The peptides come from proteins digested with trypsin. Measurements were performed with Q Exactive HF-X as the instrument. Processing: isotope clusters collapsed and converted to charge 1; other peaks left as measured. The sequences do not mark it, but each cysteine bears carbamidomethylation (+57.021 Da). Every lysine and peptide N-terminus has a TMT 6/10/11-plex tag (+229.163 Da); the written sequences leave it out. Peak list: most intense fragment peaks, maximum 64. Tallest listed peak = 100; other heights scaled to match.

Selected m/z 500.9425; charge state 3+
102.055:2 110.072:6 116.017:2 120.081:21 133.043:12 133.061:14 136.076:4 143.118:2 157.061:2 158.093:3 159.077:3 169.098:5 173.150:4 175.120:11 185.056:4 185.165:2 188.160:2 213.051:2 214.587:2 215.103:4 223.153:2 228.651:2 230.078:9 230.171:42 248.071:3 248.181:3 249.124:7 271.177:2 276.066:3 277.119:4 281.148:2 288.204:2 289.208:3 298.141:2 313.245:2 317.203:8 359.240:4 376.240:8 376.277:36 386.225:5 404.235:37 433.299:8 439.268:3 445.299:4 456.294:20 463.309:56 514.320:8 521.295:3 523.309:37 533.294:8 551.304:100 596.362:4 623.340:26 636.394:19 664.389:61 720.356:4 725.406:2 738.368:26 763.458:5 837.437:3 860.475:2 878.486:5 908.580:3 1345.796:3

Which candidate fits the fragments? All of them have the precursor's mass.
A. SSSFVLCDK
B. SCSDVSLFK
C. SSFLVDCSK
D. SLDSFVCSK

Choose C, SSFLVDCSK. Tally of matched b and y ions: 3 for A, 2 for B, 11 for C and 5 for D.

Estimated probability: 99%
Labelled peaks: y1 at 376.28, y2 at 463.31, y3 at 623.34, y4 at 738.37, y5 at 837.44, b1 at 317.20, b2 at 404.24, b3 at 551.30, b4 at 664.39, b5 at 763.46, b6 at 878.49, y2-H2O at 445.30, y2-H2O²⁺ at 223.15, y4-H2O at 720.36, b2-H2O at 386.23, b3-H2O at 533.29, b6-H2O at 860.48, a1 at 289.21, a2 at 376.24, a3 at 523.31, a4 at 636.39, internal-VD at 215.10, internal-CS at 248.07, internal-DC at 276.07, immonium F at 120.08, immonium C(cam) at 133.04, tag ion at 230.17